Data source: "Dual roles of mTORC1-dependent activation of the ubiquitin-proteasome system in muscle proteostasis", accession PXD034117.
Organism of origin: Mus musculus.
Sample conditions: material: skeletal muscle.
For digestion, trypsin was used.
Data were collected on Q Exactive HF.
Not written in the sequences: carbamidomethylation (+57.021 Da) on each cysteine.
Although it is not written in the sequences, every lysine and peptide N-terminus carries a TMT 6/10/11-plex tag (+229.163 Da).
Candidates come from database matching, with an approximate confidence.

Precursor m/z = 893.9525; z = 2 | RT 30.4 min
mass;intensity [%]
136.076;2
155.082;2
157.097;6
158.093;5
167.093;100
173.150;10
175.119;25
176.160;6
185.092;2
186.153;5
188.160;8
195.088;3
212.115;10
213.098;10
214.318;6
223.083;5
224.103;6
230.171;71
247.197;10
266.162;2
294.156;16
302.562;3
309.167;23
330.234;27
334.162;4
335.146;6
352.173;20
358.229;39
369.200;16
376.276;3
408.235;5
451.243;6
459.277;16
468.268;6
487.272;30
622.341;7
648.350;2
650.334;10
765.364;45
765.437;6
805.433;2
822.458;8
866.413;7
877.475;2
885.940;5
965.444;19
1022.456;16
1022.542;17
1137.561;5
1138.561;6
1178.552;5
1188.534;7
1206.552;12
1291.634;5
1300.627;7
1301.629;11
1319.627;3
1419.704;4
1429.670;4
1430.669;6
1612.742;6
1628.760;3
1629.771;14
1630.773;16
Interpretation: QEYDEM[+15.9949]VAEAK
Est. probability: 0.99
Modified residues: oxidation on M6; Precursor mass error: +2.5 ppm; Matched intensity: 38%; Organism: Mus musculus; Order not fixed by the main ion series: E5-A10
Labelled peaks: {"immonium Y": 136.076, "cleaved tag": 230.171, "a1": 330.234, "b1": 358.229, "y1": 376.276, "a2": 459.277, "b2": 487.272, "a3": 622.341, "b3": 650.334, "b4": 765.364, "y7": 1022.542, "y8": 1137.561, "y8 13C": 1138.561, "y9": 1300.627, "y10": 1429.670, "y10 13C": 1430.669}